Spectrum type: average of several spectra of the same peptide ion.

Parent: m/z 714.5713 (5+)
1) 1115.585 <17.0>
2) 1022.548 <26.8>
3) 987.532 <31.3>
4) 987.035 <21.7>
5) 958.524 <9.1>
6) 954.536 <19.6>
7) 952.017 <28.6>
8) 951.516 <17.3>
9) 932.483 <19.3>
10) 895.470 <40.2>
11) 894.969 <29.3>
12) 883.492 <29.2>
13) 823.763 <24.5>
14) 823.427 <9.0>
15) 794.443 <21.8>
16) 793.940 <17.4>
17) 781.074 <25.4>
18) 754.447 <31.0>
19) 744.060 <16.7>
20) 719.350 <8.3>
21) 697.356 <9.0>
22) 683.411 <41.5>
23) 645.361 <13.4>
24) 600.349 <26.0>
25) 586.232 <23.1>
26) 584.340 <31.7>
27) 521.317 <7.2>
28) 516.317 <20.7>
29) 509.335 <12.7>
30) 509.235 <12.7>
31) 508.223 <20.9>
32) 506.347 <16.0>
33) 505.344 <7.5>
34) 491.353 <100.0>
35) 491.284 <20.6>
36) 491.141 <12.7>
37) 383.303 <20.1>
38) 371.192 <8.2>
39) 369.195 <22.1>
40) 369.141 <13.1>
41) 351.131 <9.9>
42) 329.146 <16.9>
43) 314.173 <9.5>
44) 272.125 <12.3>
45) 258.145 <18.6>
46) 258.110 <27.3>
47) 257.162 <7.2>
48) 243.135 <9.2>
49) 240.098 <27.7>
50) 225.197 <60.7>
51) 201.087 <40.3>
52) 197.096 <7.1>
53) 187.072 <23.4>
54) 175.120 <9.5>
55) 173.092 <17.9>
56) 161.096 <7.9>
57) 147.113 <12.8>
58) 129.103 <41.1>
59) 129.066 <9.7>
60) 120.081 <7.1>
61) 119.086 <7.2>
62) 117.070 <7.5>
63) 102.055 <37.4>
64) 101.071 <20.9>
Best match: AKLEAAVAEAEQQGEAALSDARC[+57.0215]KLAELEGALQK (secure, 99%)
Elemental formula: C150H254N44O54S
Monoisotopic mass: 3567.8203 Da
Matched intensity: 55%
Source protein: Keratin, type II cuticular Hb5 (KRT85, P78386)
Residues: 361-394
Order not fixed by the main ion series: A1-A6, E11-Q13, G14-E15, S19-D20, A21-C23, K24-L25, A26-L28, G30-Q33
Ion assignments:
* 101.071 = immonium Q
* 102.055 = immonium E
* 129.103 = y1-H2O
* 147.113 = y1
* 240.098 = internal-GEA-H2O
* 257.162 = y2-H2O
* 258.110 = internal-GEA
* 258.145 = y2-NH3
* 272.125 = internal-EAA
* 314.173 = y6-H2O++
* 329.146 = internal-AEQ
* 371.192 = internal-EAAV
* 516.317 = y5
* 584.340 = b6
* 600.349 = y11++
* 645.361 = y6
* 683.411 = b7
* 744.060 = y21+++
* 754.447 = b8
* 793.940 = y14++
* 794.443 = y14++ iso1
* 883.492 = b9
* 894.969 = y16++
* 895.470 = y16++ iso1
* 951.516 = y17++
* 952.017 = y17++ iso1
* 954.536 = b10
* 958.524 = y9
* 987.035 = y18++
* 987.532 = y18++ iso1
* 1022.548 = y19++
* 1115.585 = y21++

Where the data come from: Sample: Homo sapiens. Fragmented by HCD.